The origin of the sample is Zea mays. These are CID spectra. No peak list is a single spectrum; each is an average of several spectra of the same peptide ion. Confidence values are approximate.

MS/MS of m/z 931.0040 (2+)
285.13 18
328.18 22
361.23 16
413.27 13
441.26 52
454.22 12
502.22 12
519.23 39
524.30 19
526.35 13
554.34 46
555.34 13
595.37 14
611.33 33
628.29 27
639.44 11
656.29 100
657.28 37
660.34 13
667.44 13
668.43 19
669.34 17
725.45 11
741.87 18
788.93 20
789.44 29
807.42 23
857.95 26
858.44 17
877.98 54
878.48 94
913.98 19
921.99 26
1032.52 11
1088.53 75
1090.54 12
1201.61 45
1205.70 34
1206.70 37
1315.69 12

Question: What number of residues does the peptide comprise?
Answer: The peptide has 16 residues.

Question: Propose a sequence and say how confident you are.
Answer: FHSFHPVATILSYLTK, confident

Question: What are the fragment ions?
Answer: b5 (656.29); b4 (519.23); y11+i (1206.70); b5+i (657.28); y11 (1205.70); y5 (611.33); y14^2+i (789.44); a5 (628.29); b15^2 (857.95); parent-H2O^2 (921.99); b14^2 (807.42); y14^2 (788.93); y4 (524.30); b2 (285.13); b13-H2O^2 (741.87); b12^2 (669.34); b15^2+i (858.44); y3 (361.23); int. PVATIL (595.37); b12-H2O^2 (660.34)

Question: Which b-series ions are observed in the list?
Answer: b2, b4, b5, b12, b14 and b15.

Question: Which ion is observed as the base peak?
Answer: The signal at m/z 656.29 is annotated b5: the first 5 residues (FHSFH), charge 1+.

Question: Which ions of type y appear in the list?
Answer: y3, y4, y5, y11 and y14.

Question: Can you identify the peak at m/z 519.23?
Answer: The ion b4 accounts for m/z 519.23: the first 4 residues (FHSF), charge 1+.